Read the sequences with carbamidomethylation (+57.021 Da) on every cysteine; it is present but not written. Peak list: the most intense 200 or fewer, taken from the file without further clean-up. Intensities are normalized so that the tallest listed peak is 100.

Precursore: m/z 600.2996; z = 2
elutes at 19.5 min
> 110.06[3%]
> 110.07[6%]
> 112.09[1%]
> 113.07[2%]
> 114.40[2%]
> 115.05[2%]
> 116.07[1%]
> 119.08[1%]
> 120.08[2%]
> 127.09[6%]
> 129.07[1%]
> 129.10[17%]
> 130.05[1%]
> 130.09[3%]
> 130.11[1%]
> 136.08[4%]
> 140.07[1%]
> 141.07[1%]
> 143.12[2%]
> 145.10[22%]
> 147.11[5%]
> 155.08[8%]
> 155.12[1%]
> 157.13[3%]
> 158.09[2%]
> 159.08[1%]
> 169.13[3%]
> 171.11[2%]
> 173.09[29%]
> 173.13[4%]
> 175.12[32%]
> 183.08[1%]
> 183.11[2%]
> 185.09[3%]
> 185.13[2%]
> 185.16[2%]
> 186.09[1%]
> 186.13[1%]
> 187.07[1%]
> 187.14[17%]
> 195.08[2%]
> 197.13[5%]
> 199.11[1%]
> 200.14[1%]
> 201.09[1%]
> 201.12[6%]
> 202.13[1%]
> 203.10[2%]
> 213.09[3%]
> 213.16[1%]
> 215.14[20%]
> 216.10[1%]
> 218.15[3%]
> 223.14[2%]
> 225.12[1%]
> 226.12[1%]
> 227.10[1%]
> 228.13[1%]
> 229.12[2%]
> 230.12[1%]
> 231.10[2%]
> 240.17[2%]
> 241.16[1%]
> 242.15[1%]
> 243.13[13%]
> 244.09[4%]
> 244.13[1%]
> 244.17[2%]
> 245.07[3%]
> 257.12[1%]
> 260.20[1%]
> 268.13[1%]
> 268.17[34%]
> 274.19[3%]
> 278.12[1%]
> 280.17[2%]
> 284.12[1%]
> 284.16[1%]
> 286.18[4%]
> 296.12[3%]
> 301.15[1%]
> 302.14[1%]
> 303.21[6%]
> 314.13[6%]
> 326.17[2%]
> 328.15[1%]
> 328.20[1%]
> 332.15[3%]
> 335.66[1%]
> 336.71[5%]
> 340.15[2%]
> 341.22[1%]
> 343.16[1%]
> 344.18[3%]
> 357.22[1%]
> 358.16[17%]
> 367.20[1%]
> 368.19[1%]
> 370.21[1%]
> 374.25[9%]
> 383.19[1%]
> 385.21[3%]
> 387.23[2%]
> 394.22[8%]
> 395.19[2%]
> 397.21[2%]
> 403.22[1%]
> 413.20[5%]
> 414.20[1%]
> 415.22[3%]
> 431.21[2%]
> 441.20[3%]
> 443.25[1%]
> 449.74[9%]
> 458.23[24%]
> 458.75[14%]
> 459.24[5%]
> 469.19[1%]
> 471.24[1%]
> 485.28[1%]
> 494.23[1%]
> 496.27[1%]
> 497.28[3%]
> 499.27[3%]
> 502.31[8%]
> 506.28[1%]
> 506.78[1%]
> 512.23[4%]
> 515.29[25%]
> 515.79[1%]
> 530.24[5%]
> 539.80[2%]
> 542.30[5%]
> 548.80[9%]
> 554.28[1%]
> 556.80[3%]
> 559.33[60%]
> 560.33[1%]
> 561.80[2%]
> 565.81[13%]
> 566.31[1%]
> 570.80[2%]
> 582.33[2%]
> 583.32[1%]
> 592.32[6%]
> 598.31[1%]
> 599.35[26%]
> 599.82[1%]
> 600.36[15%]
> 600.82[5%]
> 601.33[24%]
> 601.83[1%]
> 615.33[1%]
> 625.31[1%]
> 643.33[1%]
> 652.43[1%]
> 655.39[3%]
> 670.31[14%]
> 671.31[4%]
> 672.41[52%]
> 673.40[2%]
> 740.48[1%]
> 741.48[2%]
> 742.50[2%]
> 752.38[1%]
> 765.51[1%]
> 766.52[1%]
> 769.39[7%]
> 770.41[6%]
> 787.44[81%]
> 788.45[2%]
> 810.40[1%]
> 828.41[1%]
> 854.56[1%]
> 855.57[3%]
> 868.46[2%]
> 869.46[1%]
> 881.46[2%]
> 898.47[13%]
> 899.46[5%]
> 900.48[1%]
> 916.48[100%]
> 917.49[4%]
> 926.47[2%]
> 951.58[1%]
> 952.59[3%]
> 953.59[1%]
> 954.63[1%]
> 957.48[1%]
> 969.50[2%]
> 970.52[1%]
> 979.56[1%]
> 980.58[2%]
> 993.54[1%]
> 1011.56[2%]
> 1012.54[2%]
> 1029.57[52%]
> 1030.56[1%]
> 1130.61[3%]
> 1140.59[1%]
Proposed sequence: ETTVVPDPADR [probable, 90%]
Theoretical neutral mass: 1198.5830 Da | Error: +1.4 ppm | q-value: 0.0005 | Measured neutral mass: 1198.585 Da
Assignments: R-NH3 immonium (112.09) | y1-NH3 (158.09) | y1 (175.12) | a2 (203.10) | b2-H2O (213.09) | b2 (231.10) | b3-H2O (314.13) | b3 (332.15) | y6++ (335.66) | a4 (403.22) | b4-H2O (413.20) | b4-H2O isotope (414.20) | b4 (431.21) | y4-NH3 (441.20) | y4 (458.23) | y4 isotope (459.24) | y6 (670.31) | y6 isotope (671.31) | y7 (769.39) | y8 (868.46) | y8 isotope (869.46) | y9 (969.50)

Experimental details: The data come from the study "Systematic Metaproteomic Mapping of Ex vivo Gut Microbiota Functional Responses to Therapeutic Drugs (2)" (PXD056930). The sample: organism: human gut metagenome; material: feces (ex vivo cultured gut microbiota). Digestion was done with trypsin. Acquired on Orbitrap Exploris 480 with HCD.